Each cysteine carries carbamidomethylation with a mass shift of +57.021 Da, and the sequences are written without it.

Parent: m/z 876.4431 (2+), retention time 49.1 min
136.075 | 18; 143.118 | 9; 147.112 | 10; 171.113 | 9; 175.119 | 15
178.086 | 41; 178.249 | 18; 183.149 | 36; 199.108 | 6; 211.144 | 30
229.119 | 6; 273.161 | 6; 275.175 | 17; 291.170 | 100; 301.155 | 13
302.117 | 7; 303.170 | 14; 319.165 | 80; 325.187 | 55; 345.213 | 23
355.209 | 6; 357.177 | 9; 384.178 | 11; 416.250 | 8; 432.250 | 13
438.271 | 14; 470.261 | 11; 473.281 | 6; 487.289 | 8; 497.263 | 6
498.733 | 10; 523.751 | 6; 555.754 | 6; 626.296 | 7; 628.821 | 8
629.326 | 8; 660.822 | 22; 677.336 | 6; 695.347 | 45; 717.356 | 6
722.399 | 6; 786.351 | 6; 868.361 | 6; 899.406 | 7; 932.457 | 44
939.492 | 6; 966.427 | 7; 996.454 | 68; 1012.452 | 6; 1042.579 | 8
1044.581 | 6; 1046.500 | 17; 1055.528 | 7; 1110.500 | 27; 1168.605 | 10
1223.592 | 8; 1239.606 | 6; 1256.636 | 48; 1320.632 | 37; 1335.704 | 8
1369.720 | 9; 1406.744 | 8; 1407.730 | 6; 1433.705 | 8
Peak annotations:
147.112,y1
355.209,y3
695.347,y6
899.406,y8
996.454,y9
498.733,y9^2
1110.500,y10
555.754,y10^2
1223.592,y11
1320.632,y12
660.822,y12^2
319.165,b2
432.250,b3
677.336,y6-H2O
932.457,y9-CH4SO
1046.500,y10-CH4SO
523.751,y10-CH4SO^2
1256.636,y12-CH4SO
628.821,y12-CH4SO^2
1369.720,y13-CH4SO
301.155,b2-H2O
178.086,a1
291.170,a2
183.149,LP-CO internal
211.144,LP internal
302.117,PGM(ox) internal
325.187,PIN internal
438.271,LPIN internal
626.296,PINPGM(ox) internal
136.075,immonium Y
629.326,y12-CH4SO^2 iso1
Proposed sequence: (ac)-YILPINPGM(ox)PQDAHK, 0.80

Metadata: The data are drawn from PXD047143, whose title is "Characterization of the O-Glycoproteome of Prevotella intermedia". The sample was prepared from Prevotella intermedia ATCC 25611 = DSM 20706. Sample conditions: strain: ATCC 25611. Digestion: trypsin. The instrument used was Orbitrap Fusion Lumos.